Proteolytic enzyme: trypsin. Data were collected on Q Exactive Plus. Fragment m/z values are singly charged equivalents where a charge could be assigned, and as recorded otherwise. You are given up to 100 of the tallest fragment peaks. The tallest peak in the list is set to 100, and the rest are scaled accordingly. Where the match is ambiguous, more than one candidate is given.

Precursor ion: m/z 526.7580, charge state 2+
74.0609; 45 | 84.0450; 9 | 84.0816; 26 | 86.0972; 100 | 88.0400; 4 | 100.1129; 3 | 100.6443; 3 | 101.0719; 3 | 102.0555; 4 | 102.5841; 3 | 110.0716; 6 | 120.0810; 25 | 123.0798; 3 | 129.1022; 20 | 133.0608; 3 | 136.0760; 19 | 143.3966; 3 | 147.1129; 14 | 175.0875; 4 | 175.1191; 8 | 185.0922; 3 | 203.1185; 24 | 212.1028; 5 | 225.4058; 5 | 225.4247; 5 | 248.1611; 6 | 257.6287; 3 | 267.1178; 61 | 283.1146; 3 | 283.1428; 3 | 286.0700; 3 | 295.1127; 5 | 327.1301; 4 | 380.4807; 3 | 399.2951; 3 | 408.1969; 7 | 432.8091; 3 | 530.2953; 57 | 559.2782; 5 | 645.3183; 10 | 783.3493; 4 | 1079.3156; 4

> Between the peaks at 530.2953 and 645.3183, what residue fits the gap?
The difference is 115.0230, which corresponds to aspartate (D), residue mass 115.0269.

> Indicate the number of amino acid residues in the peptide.
9 residues long.

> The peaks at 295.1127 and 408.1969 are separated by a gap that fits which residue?
gap=113.0842; residue=leucine or isoleucine (L/I); residue mass=113.0841

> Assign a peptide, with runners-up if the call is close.
M[Oxidation]FIDPNATK
ID confidence: 0.99
Also possible: -

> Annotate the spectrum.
{"imm. T": 74.0609, "imm. K-NH3": 84.0816, "imm. L/I": 86.0972, "imm. D": 88.0400, "imm. F": 120.0810, "y1-H2O": 129.1022, "y1": 147.1129, "internal-PN": 212.1028, "y2": 248.1611, "a2": 267.1178, "internal-PNA": 283.1428, "b2": 295.1127, "internal-DPN": 327.1301, "b3": 408.1969, "y5": 530.2953, "y6": 645.3183}